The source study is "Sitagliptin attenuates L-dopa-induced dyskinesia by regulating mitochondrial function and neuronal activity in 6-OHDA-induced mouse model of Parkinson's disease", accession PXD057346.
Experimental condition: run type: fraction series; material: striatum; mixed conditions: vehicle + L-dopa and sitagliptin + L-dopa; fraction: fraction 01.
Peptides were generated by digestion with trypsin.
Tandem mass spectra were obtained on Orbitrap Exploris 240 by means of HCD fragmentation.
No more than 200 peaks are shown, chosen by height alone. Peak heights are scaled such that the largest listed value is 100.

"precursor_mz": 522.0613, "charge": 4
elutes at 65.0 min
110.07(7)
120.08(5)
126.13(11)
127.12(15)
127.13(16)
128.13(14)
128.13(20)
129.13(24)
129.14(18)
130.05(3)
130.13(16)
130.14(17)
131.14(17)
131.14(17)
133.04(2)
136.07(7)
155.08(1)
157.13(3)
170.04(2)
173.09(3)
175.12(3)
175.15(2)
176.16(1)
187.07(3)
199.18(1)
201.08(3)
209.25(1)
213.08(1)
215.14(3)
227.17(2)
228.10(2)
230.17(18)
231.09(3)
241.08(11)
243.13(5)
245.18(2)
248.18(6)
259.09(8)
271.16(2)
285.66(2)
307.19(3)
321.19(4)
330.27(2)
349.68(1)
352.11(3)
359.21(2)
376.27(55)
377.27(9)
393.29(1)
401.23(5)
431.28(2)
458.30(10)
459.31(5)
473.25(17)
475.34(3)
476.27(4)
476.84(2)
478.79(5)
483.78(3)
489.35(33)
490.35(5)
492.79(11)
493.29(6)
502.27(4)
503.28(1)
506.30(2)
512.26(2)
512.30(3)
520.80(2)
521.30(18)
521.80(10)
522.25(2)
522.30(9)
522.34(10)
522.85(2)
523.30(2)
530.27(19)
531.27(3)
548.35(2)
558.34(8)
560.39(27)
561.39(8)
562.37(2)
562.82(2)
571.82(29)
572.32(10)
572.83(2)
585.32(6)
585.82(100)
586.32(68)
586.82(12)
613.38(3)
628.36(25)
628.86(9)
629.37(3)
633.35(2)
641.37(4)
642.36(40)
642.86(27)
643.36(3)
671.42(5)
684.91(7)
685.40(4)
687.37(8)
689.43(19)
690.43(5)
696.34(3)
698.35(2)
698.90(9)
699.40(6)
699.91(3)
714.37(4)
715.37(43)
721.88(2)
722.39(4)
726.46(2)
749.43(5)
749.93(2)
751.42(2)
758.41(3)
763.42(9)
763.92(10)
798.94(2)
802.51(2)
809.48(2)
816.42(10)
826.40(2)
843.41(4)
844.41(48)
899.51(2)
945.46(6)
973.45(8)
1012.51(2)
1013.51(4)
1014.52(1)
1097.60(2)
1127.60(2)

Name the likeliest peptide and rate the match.
(+229.16)-GGGEPK(+229.16)GELLEAIK(+229.16)
Confidence: confident

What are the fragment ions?
* 126.13 = reporter
* 127.12 = reporter
* 127.13 = reporter
* 128.13 = reporter
* 128.13 = reporter
* 129.13 = reporter
* 129.14 = reporter
* 130.13 = reporter
* 130.14 = reporter
* 131.14 = reporter
* 131.14 = reporter
* 173.09 = internal-EA-CO
* 187.07 = internal-GE
* 199.18 = internal-LL-CO
* 201.08 = internal-EA
* 215.14 = internal-EL-CO
* 227.17 = internal-LL
* 230.17 = tag ion
* 243.13 = internal-EL
* 245.18 = y2^2
* 376.27 = y1
* 377.27 = y1 iso1
* 401.23 = b3
* 458.30 = y6^2
* 483.78 = b6-H2O^2
* 489.35 = y2
* 490.35 = y2 iso1
* 492.79 = b6^2
* 493.29 = b6^2 iso1
* 502.27 = a4
* 503.28 = a4 iso1
* 512.26 = b4-H2O
* 512.30 = b7-H2O^2
* 530.27 = b4
* 531.27 = b4 iso1
* 560.39 = y3
* 561.39 = y3 iso1
* 585.82 = b8^2
* 586.32 = b8^2 iso1
* 586.82 = b8^2 iso2
* 633.35 = b9-H2O^2
* 641.37 = internal-GEPK(+229.16)
* 642.36 = b9^2
* 642.86 = b9^2 iso1
* 643.36 = b9^2 iso2
* 671.42 = y4-H2O
* 689.43 = y4
* 690.43 = y4 iso1
* 698.90 = b10^2
* 699.40 = b10^2 iso1
* 699.91 = b10^2 iso2
* 763.42 = b11^2
* 763.92 = b11^2 iso1
* 798.94 = b12^2
* 802.51 = y5